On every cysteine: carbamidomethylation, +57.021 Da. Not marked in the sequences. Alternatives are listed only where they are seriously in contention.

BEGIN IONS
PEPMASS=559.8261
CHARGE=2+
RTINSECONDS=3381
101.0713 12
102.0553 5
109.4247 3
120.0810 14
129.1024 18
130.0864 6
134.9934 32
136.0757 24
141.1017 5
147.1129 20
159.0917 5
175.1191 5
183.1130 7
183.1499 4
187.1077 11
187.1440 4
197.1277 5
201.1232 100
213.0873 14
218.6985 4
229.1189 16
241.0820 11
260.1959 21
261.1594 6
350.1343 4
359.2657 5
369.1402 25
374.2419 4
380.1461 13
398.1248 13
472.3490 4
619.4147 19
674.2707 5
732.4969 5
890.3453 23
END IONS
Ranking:
- EEQIFLVLK [high]
Elemental formula: C53H87N11O15
Intensity explained: 36%
Bonds covered: 6 of 8
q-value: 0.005
Species: Mus musculus
Annotation: 101.0713: Imm-Q | 102.0553: a1 | 120.0810: Imm-F | 129.1024: y1-H2O | 130.0864: y1-NH3 | 147.1129: y1 | 241.0820: b2-H2O | 260.1959: y2 | 359.2657: y3 | 369.1402: b3-H2O | 374.2419: internal IFL | 472.3490: y4 | 619.4147: y5 | 732.4969: y6

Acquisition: Sample from Mus musculus. Conditions of this sample: material: brain lysate; extract: RNA pulldown eluate (biotin elution). Protease: trypsin. The spectra were recorded on Q Exactive HF.